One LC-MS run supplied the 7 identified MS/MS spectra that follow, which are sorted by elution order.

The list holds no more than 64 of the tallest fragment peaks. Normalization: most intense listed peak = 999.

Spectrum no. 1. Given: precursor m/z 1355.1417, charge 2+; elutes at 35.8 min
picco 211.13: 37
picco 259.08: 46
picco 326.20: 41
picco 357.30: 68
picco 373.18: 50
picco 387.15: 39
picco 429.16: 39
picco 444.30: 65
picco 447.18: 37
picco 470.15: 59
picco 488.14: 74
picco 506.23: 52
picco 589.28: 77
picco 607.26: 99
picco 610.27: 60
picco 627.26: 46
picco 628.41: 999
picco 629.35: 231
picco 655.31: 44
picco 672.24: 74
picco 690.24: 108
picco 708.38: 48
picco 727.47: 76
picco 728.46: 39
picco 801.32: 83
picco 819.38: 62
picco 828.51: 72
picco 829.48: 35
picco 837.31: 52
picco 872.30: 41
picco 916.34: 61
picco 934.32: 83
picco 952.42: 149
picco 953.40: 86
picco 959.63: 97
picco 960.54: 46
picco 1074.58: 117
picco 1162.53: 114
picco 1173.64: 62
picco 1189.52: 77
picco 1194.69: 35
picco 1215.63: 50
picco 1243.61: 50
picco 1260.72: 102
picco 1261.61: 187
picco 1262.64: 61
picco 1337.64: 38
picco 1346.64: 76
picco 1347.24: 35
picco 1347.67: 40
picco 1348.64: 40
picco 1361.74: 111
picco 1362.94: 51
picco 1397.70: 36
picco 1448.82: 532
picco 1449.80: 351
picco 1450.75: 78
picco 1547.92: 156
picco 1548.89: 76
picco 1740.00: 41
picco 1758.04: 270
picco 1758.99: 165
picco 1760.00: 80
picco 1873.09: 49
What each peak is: 357.30: y_3+ | 444.30: y_4+ | 628.41: y_6+ | 727.47: y_7+ | 828.51: y_8+ | 959.63: y_9+ | 1074.58: y_10+ | 1173.64: y_11+ | 1260.72: y_12+ | 1361.74: y_13+ | 1448.82: y_14+ | 1547.92: y_15+ | 1758.04: y_17+ | 1873.09: y_18+ | 506.23: b_5+ | 607.26: b_6+ | 708.38: b_7+ | 837.31: b_8+ | 952.42: b_9+ | 1162.53: b_11+ | 1261.61: b_12+ | 1348.64: b_13+ | 1740.00: y_17-H2O+ | 373.18: b_4-H2O+ | 488.14: b_5-H2O+ | 589.28: b_6-H2O+ | 690.24: b_7-H2O+ | 819.38: b_8-H2O+ | 934.32: b_9-H2O+ | 1243.61: b_12-H2O+ | 629.35: y_6+ iso1 | 728.46: y_7+ iso1 | 829.48: y_8+ iso1 | 953.40: b_9+ iso1 | 960.54: y_9+ iso1 | 1262.64: b_12+ iso1 | 1362.94: y_13+ iso1 | 1449.80: y_14+ iso1 | 1548.89: y_15+ iso1 | 1758.99: y_17+ iso1
Best candidate: SDSTDTTEDPLVSTSVDMTVPSSPIK (0.99)
Formula: C112H185N27O48S | Error: +3.8 ppm | Precursor neutral mass: 2708.269 Da | Order not fixed by the main ion series: S1-D5, P10-L11, P21-S22, P24-K26

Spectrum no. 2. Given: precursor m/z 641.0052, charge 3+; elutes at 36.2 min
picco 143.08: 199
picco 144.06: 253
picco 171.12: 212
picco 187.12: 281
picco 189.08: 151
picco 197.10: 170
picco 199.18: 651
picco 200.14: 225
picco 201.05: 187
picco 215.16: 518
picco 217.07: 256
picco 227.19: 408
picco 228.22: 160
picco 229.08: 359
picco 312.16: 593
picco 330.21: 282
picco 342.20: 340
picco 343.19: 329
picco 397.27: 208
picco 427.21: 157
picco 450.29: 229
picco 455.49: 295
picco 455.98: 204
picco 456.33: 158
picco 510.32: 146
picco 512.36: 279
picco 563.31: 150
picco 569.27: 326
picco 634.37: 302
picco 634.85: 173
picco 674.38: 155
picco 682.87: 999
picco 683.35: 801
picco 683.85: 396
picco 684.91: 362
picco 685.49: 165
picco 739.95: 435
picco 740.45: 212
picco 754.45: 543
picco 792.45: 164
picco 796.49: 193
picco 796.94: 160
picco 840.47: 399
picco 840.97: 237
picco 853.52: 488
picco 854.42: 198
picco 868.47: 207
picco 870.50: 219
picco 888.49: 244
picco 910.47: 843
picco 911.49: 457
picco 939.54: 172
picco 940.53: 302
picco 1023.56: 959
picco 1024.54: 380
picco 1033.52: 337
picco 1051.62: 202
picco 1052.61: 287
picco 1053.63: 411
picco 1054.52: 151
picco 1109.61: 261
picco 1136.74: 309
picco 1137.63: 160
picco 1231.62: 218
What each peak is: 853.52: y_8+ | 427.21: y_8++ | 910.47: y_9+ | 1023.56: y_10+ | 512.36: y_10++ | 342.20: y_10+++ | 1136.74: y_11+ | 634.37: y_12++ | 682.87: y_13++ | 739.95: y_14++ | 217.07: b_2+ | 330.21: b_3+ | 312.16: b_3-H2O+ | 189.08: a_2+ | 870.50: a_8+ | 455.98: y_9++ or y_13+++ | 563.31: b_11++ or y_16-H2O+++ | 569.27: y_11++ or y_16+++ | 796.49: y_7+ or y_15++ | 854.42: y_8+ iso1 | 911.49: y_9+ iso1 | 1024.54: y_10+ iso1 | 1137.63: y_11+ iso1
Best candidate: DTLLNPMILGGGQEHGLR (0.99)
Formula: C82H137N25O26S | Error: +2.6 ppm | Precursor neutral mass: 1919.994 Da | Order not fixed by the main ion series: D1-T2, G11-R18

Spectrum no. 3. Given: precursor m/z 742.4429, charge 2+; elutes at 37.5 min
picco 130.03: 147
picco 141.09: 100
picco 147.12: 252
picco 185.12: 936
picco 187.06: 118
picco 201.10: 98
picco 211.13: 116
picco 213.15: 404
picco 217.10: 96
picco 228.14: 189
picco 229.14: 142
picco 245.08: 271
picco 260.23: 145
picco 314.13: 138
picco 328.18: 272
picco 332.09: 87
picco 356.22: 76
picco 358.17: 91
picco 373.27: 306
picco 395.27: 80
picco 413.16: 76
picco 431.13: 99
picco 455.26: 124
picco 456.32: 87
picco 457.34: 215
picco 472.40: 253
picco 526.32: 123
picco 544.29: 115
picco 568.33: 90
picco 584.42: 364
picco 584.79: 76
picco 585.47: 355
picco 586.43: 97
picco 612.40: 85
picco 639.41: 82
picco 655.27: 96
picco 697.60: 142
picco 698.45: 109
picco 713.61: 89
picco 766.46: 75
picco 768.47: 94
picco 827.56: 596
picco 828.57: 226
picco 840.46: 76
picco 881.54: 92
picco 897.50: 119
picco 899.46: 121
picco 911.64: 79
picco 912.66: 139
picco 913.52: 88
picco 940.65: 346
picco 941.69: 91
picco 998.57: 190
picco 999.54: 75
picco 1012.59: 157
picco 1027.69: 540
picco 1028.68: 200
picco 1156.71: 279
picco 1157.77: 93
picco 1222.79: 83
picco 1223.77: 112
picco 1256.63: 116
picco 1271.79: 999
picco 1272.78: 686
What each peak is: 147.12: y_1+ | 260.23: y_2+ | 373.27: y_3+ | 472.40: y_4+ | 585.47: y_5+ | 713.61: y_6+ | 827.56: y_7+ | 940.65: y_8+ | 1027.69: y_9+ | 1156.71: y_10+ | 1271.79: y_11+ | 213.15: b_2+ | 328.18: b_3+ | 457.34: b_4+ | 544.29: b_5+ | 899.46: b_8+ | 1012.59: b_9+ | 130.03: y_1-NH3+ | 356.22: y_3-NH3+ | 455.26: y_4-NH3+ | 526.32: b_5-H2O+ | 639.41: b_6-H2O+ | 881.54: b_8-H2O+ | 185.12: a_2+ | 586.43: y_5+ iso1 | 828.57: y_7+ iso1 | 941.69: y_8+ iso1 | 1028.68: y_9+ iso1 | 1157.77: y_10+ iso1 | 1272.78: y_11+ iso1
Best candidate: VLDESINQIVLIK (0.99)
Formula: C67H118N16O21 | Error: +3.7 ppm | Precursor neutral mass: 1482.871 Da | Order not fixed by the main ion series: V1-L2

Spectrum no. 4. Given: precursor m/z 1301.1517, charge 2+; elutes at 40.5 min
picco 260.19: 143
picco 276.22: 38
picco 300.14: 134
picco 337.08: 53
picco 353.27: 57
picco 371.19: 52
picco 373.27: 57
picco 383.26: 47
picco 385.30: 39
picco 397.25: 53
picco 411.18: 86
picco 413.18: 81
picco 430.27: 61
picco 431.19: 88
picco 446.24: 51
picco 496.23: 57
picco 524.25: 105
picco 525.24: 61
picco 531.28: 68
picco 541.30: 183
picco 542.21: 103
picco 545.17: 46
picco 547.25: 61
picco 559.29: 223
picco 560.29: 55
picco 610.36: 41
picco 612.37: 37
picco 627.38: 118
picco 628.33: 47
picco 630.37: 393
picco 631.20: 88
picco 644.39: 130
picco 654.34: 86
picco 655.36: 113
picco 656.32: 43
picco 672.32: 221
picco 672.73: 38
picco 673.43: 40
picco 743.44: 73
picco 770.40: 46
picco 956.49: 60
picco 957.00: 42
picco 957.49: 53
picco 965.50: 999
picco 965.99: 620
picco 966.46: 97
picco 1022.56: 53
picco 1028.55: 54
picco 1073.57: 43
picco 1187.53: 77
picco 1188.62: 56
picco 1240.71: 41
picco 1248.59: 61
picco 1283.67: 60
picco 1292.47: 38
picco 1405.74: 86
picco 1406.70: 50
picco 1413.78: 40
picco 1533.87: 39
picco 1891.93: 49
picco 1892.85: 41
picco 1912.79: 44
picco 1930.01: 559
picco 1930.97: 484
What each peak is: 260.19: y_2+ | 446.24: y_3+ | 630.37: y_5+ | 743.44: y_6+ | 1073.57: y_9+ | 1405.74: y_13+ | 1533.87: y_14+ | 1930.01: y_18+ | 965.50: y_18++ | 300.14: b_3+ | 431.19: b_4+ | 559.29: b_5+ | 672.32: b_6+ | 612.37: y_5-H2O+ | 956.49: y_18-H2O++ | 413.18: b_4-H2O+ | 541.30: b_5-H2O+ | 654.34: b_6-H2O+ | 655.36: b_6-NH3+ | 531.28: a_5+ | 644.39: a_6+ | 1413.78: a_14+ | 560.29: b_5+ iso1 | 631.20: y_5+ iso1 | 656.32: b_6-NH3+ iso1 | 1406.70: y_13+ iso1 | 1930.97: y_18+ iso1
Best candidate: EGIMQIPPTTQGTSSSNEIPSWIK (0.90)
Formula: C113H181N29O39S | Error: +3.7 ppm | Precursor neutral mass: 2600.289 Da | Order not fixed by the main ion series: E1-I3, P7-T10, G12-S15, S16-E18, P20-S21, I23-K24

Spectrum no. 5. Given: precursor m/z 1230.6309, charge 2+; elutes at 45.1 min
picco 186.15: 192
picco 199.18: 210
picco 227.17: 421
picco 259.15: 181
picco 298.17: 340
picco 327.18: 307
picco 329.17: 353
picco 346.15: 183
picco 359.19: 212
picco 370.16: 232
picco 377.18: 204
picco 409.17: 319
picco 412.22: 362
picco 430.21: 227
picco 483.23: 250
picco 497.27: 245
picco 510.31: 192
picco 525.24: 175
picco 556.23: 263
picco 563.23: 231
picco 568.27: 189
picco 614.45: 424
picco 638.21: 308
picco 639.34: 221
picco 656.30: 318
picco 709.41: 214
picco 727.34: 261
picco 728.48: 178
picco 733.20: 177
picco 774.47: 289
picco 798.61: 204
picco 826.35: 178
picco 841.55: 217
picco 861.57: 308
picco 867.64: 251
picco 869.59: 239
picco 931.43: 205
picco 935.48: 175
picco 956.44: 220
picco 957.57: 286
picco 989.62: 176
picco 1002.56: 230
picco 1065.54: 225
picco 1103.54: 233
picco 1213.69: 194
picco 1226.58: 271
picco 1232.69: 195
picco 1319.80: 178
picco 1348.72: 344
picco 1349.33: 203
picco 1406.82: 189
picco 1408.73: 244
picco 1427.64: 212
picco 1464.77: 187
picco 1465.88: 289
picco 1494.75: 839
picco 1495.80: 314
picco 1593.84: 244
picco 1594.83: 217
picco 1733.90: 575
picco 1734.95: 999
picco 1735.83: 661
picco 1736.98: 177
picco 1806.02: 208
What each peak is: 409.17: y_3+ | 556.23: y_4+ | 1002.56: y_8+ | 1464.77: y_12+ | 1733.90: y_15+ | 867.64: y_15++ | 227.17: b_2+ | 298.17: b_3+ | 656.30: b_7+ | 727.34: b_8+ | 638.21: b_7-H2O+ | 709.41: b_8-H2O+ | 199.18: a_2+ | 412.22: a_5+
Best candidate: IIAAADTAPTAGNYQGFEIFYVK (0.90)
Formula: C115H170N26O34 | Error: +4.1 ppm | Precursor neutral mass: 2459.247 Da | Order not fixed by the main ion series: A4-T7, P9-A11, G12-Q15, G16-I19, Y21-K23

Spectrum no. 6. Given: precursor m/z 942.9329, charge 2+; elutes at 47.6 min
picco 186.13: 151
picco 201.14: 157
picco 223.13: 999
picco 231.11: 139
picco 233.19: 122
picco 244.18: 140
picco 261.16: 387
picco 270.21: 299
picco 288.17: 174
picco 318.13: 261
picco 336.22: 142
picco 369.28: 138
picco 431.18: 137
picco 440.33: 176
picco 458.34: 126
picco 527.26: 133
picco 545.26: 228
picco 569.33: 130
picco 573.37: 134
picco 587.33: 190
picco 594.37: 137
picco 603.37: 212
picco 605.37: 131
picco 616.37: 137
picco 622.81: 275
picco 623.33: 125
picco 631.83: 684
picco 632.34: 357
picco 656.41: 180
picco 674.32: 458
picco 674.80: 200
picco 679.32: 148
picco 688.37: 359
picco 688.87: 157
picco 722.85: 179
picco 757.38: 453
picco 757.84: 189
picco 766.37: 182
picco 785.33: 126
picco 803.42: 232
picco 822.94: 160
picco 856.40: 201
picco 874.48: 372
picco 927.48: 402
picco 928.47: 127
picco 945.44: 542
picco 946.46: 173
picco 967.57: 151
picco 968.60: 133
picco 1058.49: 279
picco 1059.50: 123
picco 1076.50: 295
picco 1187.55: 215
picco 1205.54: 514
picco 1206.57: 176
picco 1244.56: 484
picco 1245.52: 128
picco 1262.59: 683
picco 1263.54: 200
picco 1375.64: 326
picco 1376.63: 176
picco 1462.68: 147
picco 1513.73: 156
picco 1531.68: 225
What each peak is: 223.13: y_2+ | 336.22: y_3+ | 623.33: y_6+ | 545.26: b_5+ | 674.32: b_6+ | 803.42: b_7+ | 874.48: b_8+ | 945.44: b_9+ | 1076.50: b_10+ | 1205.54: b_11+ | 603.37: b_11++ | 1262.59: b_12+ | 631.83: b_12++ | 1375.64: b_13+ | 688.37: b_13++ | 1462.68: b_14+ | 318.13: y_3-H2O+ | 605.37: y_6-H2O+ | 527.26: b_5-H2O+ | 656.41: b_6-H2O+ | 785.33: b_7-H2O+ | 856.40: b_8-H2O+ | 927.48: b_9-H2O+ | 1058.49: b_10-H2O+ | 1187.55: b_11-H2O+ | 1244.56: b_12-H2O+ | 1531.68: b_15-H2O+ | 231.11: a_2+ | 288.17: a_3+ | 928.47: b_9-H2O+ iso1 | 946.46: b_9+ iso1 | 1206.57: b_11+ iso1 | 1263.54: b_12+ iso1 | 1376.63: b_13+ iso1
Best candidate: EEGKTEEAAMEGLSSLFG (0.99)
Formula: C79H125N19O32S | Error: +2.8 ppm | Precursor neutral mass: 1883.851 Da | Order not fixed by the main ion series: E1-T5, F17-G18

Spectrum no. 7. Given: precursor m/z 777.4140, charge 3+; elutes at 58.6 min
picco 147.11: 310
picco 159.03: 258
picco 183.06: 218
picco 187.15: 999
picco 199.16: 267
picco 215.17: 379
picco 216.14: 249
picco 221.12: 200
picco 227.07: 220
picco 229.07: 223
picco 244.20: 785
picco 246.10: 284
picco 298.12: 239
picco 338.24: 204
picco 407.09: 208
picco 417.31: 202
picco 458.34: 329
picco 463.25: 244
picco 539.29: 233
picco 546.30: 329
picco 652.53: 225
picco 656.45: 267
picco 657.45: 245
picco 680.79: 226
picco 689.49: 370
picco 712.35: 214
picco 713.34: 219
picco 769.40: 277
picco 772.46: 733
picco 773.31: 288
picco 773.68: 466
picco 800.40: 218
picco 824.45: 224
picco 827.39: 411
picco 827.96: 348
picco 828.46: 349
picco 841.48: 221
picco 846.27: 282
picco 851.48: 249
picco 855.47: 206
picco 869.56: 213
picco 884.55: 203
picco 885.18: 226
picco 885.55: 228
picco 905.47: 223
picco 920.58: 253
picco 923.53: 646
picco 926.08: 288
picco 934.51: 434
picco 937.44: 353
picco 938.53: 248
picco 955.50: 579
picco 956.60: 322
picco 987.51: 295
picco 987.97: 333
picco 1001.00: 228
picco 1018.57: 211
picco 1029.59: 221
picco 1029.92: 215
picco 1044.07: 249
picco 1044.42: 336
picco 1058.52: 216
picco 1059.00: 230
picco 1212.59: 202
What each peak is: 147.11: y_1+ | 244.20: y_2+ | 458.34: y_4+ | 827.39: y_15++ | 934.51: y_17++ | 1059.00: y_19++ | 215.17: b_2+ | 463.25: b_4+ | 937.44: b_17++ | 987.97: b_18++ | 1044.42: b_19++ | 227.07: y_2-NH3+ | 298.12: b_3-H2O+ | 187.15: a_2+ | 546.30: b_5-H2O+ or y_15-H2O+++
Best candidate: TLTFTLTGESNNEHLTITLPK (0.90)
Formula: C103H168N26O35 | Error: +1.6 ppm | Precursor neutral mass: 2329.220 Da | Order not fixed by the main ion series: T1-L2, T3-F4, T5-L6, T7-I17

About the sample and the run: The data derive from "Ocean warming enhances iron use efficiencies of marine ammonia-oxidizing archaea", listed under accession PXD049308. The sample is from Nitrosopumilus maritimus SCM1. Conditions of this sample: strain: SCM1; material: whole cells; medium: trace metal clean medium with 1 mM ammonia. Digestion was done with trypsin. Measurements were performed with Orbitrap Fusion as the instrument. Expect fragment mass errors of up to 0.5 m/z.